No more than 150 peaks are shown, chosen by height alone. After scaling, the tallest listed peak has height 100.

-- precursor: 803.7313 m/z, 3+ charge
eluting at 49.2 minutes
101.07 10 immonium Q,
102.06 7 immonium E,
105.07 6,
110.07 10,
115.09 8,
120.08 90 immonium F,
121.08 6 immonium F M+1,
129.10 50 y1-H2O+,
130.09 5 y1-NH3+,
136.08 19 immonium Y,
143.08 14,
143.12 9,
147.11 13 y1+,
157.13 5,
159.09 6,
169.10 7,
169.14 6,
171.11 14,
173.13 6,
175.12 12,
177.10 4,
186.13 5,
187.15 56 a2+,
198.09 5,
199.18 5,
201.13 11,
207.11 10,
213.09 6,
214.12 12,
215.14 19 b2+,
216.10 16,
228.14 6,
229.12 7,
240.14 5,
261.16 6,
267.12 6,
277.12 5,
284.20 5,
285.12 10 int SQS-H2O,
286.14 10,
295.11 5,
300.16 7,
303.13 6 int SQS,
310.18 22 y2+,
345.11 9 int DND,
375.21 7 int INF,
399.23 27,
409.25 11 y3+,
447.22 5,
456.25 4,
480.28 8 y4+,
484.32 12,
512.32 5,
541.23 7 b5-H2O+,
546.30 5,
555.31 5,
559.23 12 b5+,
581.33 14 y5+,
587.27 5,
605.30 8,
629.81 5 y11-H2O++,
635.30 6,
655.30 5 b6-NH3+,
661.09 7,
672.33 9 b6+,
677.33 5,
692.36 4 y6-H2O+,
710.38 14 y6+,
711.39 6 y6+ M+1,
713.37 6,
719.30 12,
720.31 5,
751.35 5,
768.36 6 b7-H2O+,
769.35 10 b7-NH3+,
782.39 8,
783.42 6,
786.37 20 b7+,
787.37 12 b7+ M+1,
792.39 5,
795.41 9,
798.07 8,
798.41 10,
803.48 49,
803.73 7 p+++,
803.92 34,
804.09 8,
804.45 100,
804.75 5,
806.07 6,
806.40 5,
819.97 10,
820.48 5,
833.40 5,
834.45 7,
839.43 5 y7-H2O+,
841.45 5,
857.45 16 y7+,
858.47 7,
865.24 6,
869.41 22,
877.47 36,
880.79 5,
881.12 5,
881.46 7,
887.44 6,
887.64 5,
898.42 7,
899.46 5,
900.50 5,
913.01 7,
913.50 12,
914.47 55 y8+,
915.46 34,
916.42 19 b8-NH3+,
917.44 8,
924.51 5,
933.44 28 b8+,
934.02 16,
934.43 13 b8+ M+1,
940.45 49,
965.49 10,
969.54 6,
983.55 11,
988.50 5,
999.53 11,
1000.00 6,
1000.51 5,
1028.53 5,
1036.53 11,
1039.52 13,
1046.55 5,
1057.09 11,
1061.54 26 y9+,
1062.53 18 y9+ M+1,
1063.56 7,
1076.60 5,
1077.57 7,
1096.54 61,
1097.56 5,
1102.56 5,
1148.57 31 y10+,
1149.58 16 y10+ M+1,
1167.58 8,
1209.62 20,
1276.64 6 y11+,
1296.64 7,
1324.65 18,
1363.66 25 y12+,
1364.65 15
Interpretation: TIDNDINFISQSFGFETAVYK
Chance of being right: 99%
Elemental formula: C110H161N25O36
Calculated mass: 2408.1536 Da
Error: +7.7 ppm
Matched intensity: 39%
Bond coverage: 17 of 20
Neutral mass: 2408.172 Da
Residues the ladder does not order: T1-I2, D3-D5
Apparently also in the isolation window: LGLDLGVASFEDMLK (2+, m/z 804.43): b2+ 171.11, b3+ 284.20, b4+ 399.23, y7+ 869.41, y8+ 940.45, y9+ 1039.52, y10+ 1096.54, y11+ 1209.62, y12+ 1324.65

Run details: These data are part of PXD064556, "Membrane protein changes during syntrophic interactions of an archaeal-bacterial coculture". Species listed for the study: Nitratidesulfovibrio vulgaris str. Hildenborough and Methanococcus maripaludis S2. The peptides result from digestion with trypsin. The peptide ions were fragmented by HCD; the mass spectrometer was Orbitrap Exploris 480.